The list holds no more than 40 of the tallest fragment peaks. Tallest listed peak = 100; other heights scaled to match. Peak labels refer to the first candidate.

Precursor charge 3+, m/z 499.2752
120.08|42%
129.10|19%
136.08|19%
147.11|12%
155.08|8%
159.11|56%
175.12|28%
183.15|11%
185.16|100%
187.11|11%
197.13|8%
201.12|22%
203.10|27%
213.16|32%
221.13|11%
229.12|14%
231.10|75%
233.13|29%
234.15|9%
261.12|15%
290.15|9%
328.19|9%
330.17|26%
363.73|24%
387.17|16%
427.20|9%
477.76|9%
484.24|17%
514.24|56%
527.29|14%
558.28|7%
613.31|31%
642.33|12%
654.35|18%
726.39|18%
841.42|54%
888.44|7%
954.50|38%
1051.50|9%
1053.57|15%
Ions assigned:
159.11,internal VS-28
175.12,y1
185.16,a2
187.11,internal VS
201.12,internal EV-28
203.10,internal TE-28
213.16,b2
229.12,internal EV
231.10,internal TE
290.15,y2
328.19,internal VID
330.17,internal TEV
427.20,y3
477.76,y8(2+)
514.24,y4
527.29,y9(2+)
613.31,y5
642.33,y11(2+)
726.39,y6
841.42,y7
954.50,y8
1053.57,y9
First choice: VLTEVIDLVSHDR 0.99
Modified residues: none; Precursor mass error: -0.3 ppm; Share of listed intensity explained: 70%; Bonds covered: 10 of 12; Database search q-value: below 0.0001; Neutral mass: 1494.804 Da

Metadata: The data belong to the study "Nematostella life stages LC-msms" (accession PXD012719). Species: Nematostella vectensis. Proteolysis: trypsin. Fragmentation by HCD; spectra measured on Q Exactive.